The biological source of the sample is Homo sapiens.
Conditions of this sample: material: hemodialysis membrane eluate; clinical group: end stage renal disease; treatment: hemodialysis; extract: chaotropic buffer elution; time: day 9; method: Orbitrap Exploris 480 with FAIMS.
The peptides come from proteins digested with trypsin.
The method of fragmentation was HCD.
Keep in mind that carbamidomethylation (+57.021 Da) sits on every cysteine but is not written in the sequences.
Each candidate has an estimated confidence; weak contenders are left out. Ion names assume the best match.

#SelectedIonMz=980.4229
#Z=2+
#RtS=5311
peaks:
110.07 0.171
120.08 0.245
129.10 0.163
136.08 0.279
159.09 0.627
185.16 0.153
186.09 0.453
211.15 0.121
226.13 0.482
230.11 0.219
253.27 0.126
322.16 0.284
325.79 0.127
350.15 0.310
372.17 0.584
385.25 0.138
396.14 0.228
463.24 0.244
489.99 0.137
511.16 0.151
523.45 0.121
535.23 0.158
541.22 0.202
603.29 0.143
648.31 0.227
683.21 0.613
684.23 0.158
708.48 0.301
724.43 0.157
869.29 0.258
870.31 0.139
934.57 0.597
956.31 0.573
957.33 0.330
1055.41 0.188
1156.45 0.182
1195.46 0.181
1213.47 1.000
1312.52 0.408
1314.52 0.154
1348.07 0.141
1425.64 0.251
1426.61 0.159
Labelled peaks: y11 1213.47, imm(W) 159.09, b3 372.17, b2 186.09, imm(Y) 136.08, y13 1425.64, internal WYL 463.24, b5 648.31, y9 1055.41, y10 1156.45, y11-H2O 1195.46, y1-H2O 129.10, b4 535.23
Suggested sequence: GQWYLVGTVSW[+31.9898]GDDCGK
Confidence: doubtful, 35%
Other candidates: none of these (leaning, 65%)
Measured neutral mass: 1958.831 Da